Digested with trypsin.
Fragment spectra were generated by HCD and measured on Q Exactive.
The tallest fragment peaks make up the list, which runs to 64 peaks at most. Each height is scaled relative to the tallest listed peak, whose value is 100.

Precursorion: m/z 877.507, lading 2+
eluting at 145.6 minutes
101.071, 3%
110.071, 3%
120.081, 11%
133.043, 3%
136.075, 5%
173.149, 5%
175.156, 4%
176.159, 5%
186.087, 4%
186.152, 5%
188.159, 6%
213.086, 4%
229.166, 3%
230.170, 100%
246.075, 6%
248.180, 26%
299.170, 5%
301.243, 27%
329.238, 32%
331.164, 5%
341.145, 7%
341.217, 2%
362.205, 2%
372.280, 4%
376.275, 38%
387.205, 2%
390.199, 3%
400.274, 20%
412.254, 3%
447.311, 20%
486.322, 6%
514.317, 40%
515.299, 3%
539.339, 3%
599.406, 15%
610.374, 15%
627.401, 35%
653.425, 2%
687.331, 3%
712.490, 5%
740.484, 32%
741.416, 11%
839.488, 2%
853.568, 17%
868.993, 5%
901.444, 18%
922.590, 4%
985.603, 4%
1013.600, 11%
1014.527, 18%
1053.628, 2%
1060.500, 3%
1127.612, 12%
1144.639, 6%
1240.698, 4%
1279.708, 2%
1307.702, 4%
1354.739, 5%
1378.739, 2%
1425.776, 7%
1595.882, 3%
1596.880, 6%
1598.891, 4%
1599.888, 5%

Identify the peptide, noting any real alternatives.
(tmt)-VANLLLC(cam)MYAK(tmt)
Conf.: 0.99
Alternatives: n/a

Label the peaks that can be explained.
intact tag 230.170 | b3 514.317 | y1 376.275 | b4 627.401 | b1 329.238 | b5 740.484 | a1 301.243 | y2 447.311 | b2 400.274 | y5 901.444 | y6 1014.527 | b6 853.568 | y3 610.374 | a4 599.406 | y7 1127.612 | y4 741.416 | b7 1013.600 | y10 1425.776 | b8 1144.639 | a3 486.322 | internal ANL 299.170 | a5 712.490 | imm(Y) 136.075 | y9 1354.739 | prec-NH3++ 868.993 | b9 1307.702 | a2 372.280 | a7 985.603 | y8 1240.698 | internal AN 186.087 | imm(C(cam)) 133.043 | internal ANLL 412.254 | b10 1378.739 | internal NLL 341.217 | a9 1279.708 | internal LLC(cam) 387.205

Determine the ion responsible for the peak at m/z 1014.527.
The ion y6 accounts for m/z 1014.527: the last 6 residues (LCMYAK), charge 1+.